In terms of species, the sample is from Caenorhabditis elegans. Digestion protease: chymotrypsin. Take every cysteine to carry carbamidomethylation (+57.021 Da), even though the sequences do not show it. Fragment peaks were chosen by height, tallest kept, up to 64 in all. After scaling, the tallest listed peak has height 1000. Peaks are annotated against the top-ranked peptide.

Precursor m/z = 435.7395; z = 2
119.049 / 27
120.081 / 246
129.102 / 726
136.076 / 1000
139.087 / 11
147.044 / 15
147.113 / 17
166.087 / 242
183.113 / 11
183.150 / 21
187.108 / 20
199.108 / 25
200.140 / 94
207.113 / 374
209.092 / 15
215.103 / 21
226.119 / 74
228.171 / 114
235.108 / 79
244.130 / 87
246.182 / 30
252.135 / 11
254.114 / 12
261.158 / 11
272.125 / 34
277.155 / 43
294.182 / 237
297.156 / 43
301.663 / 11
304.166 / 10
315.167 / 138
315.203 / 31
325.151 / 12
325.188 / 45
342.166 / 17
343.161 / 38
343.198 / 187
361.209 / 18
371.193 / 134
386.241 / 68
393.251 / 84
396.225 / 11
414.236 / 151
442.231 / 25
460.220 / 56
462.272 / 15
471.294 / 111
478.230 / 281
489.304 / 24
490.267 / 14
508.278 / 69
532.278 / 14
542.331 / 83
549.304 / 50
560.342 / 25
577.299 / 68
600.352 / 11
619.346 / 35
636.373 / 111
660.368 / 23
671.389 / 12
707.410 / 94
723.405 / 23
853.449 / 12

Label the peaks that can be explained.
{"Imm-Y": 136.076, "a2": 207.113, "b4": 478.230, "Imm-F": 120.081, "y1": 166.087, "y2": 294.182, "int KDV": 343.198, "int AKDV": 414.236, "int AKD": 315.167, "int VK": 228.171, "int KDVK": 471.294, "y5": 636.373, "int AK": 200.140, "y6": 707.410, "int KD": 244.130, "y3": 393.251, "b2": 235.108, "y4": 508.278, "b5": 577.299, "b4-H2O": 460.220, "a5": 549.304, "y2-NH3": 277.155, "y5-NH3": 619.346, "int DV": 215.103, "int DV-CO": 187.108, "y4-H2O": 490.267}

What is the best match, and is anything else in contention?
YAKDVKF
Confidence: 0.99

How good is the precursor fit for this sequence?
Theoretical m/z = 435.7396, thus error = -0.3 ppm.